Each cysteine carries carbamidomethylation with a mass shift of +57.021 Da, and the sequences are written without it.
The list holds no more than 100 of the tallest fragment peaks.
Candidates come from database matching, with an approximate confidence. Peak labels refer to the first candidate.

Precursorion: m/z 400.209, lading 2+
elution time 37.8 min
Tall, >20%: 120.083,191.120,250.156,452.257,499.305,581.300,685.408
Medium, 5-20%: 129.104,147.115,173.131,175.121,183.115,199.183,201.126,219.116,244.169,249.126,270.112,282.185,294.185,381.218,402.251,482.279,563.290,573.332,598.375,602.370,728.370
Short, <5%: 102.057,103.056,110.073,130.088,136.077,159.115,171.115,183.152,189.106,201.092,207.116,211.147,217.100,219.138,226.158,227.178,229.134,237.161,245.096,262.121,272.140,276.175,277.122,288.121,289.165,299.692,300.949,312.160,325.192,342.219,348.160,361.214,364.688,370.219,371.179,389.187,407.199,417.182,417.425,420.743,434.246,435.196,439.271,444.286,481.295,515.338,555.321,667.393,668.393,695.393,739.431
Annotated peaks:
- imm(E), 102.057
- imm(F), 120.083
- y_1-H2O, 129.104
- y_1-NH3, 130.088
- y_1, 147.115
- a_2, 191.120
- b_2, 219.116
- internal FE-CO, 249.126
- internal EAS-H2O, 270.112
- y_2-H2O, 276.175
- internal FE, 277.122
- internal EAS, 288.121
- y_2, 294.185
- b_3, 348.160
- y_6^2, 364.688
- y_3, 381.218
- y_4-H2O, 434.246
- internal FEAS, 435.196
- y_4, 452.257
- y_5-H2O, 563.290
- y_5, 581.300
- y_6, 728.370
Assignment: AFEASFK
Probability: 99%
Mods: none; Molecular formula: C38H54N8O11; Bonds covered: 6 of 6; Order not shown by the fragments: none
Another precursor seems to contribute: FNPTHSINIR, charge 3, m/z 400.22; its peaks: y_1 175.121, b_2 262.121, y_3 402.251, y_4 515.338, y_5 602.370, y_6 739.431

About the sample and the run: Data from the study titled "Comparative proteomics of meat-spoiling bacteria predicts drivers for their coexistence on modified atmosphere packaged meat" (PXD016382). Sample conditions: material: bacterial cells; medium: meat simulation medium; time: exponential growth phase. Digested with trypsin. Instrument and fragmentation method: Q Exactive HF-X, HCD.